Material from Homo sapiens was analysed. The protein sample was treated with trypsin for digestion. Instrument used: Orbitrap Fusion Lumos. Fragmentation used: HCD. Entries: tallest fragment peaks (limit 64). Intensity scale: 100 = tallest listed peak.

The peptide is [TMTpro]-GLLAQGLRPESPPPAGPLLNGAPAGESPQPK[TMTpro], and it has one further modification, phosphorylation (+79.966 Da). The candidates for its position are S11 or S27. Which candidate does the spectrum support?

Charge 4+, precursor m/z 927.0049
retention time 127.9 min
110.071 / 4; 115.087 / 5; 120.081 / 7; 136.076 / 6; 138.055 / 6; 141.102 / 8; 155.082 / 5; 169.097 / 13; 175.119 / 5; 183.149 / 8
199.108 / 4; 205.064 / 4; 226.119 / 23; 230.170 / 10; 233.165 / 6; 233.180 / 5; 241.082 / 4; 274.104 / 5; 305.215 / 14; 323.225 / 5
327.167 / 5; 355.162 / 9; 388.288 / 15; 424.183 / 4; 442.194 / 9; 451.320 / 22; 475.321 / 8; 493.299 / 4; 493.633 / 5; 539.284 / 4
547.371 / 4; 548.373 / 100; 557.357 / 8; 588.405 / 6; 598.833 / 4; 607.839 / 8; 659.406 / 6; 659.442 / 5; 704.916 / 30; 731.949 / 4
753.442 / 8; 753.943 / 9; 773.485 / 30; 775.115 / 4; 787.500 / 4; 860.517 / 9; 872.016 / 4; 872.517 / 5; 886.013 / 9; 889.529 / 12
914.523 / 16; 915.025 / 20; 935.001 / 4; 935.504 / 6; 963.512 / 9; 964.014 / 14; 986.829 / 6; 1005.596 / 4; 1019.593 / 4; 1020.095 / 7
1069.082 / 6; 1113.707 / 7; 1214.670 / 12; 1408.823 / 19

S11 fits y5 at 860.517, b16^2 at 963.512 and y9 at 1214.670; the alternative, S27, fails to. Modification site S11, peptide [TMTpro]-GLLAQGLRPES[Phospho]PPPAGPLLNGAPAGESPQPK[TMTpro].

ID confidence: 99%
Peak annotations: {"141.102": "int. PA-CO", "155.082": "int. GP", "169.097": "int. PA", "226.119": "int. PQ", "274.104": "int. GES", "305.215": "tag ion", "355.162": "int. PAGE", "442.194": "int. ESPQ", "451.320": "y1", "475.321": "b2", "548.373": "y2", "557.357": "b8^2", "588.405": "b3", "598.833": "y9-H2O^2", "607.839": "y9^2", "659.406": "y3-NH3", "659.442": "b4", "704.916": "b11-H3PO4^2", "753.442": "b12-H3PO4^2", "753.943": "b12-H3PO4^2 isotope", "773.485": "y4", "787.500": "b5", "860.517": "y5", "886.013": "b15-H3PO4^2", "914.523": "b16-H3PO4^2", "915.025": "b16-H3PO4^2 isotope", "935.001": "b15^2", "935.504": "b15^2 isotope", "963.512": "b16^2", "964.014": "b16^2 isotope", "1019.593": "b18-H3PO4^2", "1020.095": "b18-H3PO4^2 isotope", "1113.707": "b8", "1214.670": "y9", "1408.823": "b11-H3PO4"}